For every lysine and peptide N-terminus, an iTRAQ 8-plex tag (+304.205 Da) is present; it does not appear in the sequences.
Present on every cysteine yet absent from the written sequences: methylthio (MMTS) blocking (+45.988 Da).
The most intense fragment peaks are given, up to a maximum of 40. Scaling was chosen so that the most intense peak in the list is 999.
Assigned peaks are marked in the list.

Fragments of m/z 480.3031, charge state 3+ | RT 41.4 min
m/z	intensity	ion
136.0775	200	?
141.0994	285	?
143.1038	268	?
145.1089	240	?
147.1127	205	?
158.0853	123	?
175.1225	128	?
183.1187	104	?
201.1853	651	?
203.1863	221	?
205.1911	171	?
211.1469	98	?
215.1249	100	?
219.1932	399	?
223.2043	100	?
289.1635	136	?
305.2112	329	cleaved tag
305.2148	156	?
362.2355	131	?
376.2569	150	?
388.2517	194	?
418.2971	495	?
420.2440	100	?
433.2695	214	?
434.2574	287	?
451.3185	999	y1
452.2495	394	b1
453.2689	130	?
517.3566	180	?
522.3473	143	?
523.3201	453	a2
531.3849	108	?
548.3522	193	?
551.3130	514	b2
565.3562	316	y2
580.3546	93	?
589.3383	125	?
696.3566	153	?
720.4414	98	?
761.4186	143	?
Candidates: {"M(ox)VPLLNK": "probable"}
Mods: oxidation on M1; Calculated monoisotopic mass: 1437.8839 Da; Precursor mass error: +2.5 ppm; Explained intensity: 32%; From protein: Junction plakoglobin (JUP, P14923); Order not fixed by the main ion series: P3-L5

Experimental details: The sample was prepared from Homo sapiens. Experimental condition: strain: Calu-3; material: cells. The proteins had been digested by trypsin. Instrument = TripleTOF 5600.